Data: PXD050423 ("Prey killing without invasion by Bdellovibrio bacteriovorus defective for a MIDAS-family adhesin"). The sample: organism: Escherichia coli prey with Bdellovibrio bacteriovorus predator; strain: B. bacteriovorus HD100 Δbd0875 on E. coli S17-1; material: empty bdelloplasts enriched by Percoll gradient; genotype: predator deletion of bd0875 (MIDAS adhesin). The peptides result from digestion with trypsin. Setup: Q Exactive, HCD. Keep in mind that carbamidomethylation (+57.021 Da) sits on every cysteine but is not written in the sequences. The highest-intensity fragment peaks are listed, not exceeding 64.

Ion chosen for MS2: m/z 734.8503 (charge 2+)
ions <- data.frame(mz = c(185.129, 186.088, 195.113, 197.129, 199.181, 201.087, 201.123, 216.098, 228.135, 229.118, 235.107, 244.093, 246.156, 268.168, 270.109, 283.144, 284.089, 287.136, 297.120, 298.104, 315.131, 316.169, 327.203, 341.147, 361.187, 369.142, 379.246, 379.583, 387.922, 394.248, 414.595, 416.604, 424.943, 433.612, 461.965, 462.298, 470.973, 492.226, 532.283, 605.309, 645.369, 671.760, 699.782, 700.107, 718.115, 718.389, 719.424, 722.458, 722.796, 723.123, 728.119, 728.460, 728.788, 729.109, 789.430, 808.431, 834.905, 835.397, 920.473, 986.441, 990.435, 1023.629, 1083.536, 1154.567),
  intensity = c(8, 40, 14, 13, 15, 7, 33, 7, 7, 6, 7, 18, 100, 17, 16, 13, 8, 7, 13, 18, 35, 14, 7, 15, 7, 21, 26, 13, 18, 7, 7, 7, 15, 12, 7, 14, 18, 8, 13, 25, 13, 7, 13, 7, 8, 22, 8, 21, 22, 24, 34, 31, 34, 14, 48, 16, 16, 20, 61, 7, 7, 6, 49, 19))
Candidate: ANEAYMALIMDAR - near certain, 99%
Modified residues: none | Chemical formula: C62H101N17O20S2 | Cleavages seen: 10 of 12 | Precursor neutral mass: 1467.686 Da
Ions assigned: 246.156 (y2) | 361.187 (y3) | 492.226 (y4) | 605.309 (y5) | 718.389 (y6) | 789.430 (y7) | 920.473 (y8) | 1083.536 (y9) | 1154.567 (y10) | 186.088 (b2) | 315.131 (b3) | 297.120 (b3-H2O) | 298.104 (b3-NH3) | 369.142 (b4-NH3) | 287.136 (a3) | 185.129 (int(AL)) | 201.087 (int(EA)) | 216.098 (int(NE-CO)) | 235.107 (int(AY)) | 244.093 (int(NE)) | 316.169 (int(MAL))